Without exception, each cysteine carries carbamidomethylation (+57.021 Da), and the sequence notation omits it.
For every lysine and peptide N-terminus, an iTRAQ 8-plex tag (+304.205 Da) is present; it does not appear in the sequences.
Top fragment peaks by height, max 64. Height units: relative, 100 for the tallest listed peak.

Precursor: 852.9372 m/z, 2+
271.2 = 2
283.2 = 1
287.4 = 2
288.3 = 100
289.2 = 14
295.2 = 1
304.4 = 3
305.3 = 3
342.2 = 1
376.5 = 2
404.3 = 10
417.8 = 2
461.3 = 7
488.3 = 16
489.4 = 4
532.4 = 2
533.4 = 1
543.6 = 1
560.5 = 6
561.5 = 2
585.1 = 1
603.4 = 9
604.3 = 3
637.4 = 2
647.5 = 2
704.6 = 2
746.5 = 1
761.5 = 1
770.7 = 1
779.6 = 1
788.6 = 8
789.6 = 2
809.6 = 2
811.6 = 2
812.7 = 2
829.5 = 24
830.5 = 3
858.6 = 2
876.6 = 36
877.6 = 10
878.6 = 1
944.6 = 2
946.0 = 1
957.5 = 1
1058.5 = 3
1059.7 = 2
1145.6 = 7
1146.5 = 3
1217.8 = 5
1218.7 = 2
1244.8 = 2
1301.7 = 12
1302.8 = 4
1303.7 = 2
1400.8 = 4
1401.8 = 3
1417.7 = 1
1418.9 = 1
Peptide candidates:
1. VGVSGGDPEDAEIR (high, 99%)
Modified residues: only the fixed ones; Elemental formula: C64[13C]7H117N20[15N]O27; Error: -2.0 ppm; Share of listed intensity explained: 79%; From protein: alpha-1,2-Mannosidase (Man1a2, D3ZR49); Stretches of unproven order: G5-D7, P8-E9, A11-E12, I13-R14
Assigned peaks:
271.2: y2-NH3+
288.3: y2+
404.3: b1+
461.3: b2+
488.3: y4+
489.4: y4+ M+1
560.5: b3+
561.5: b3+ M+1
603.4: y5+
604.3: y5+ M+1
647.5: b4+
829.5: y7+
830.5: y7+ M+1
876.6: b7+
877.6: b7+ M+1
1058.5: y10+
1145.6: y11+
1146.5: y11+ M+1
1217.8: b10+
1218.7: b10+ M+1
1301.7: y13+
1302.8: y13+ M+1
1400.8: b12-NH3+
1401.8: b12-NH3+ M+1
1417.7: b12+

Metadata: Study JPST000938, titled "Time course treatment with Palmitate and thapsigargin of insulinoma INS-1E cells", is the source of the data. The sample originates from Rattus rattus. Experimental condition: material: INS-1E insulinoma cells; strain: INS-1E. Enzyme: trypsin. The spectra come from LTQ Orbitrap Velos, and fragmentation was by CID. The fragment scans are low resolution (about ±0.5 m/z).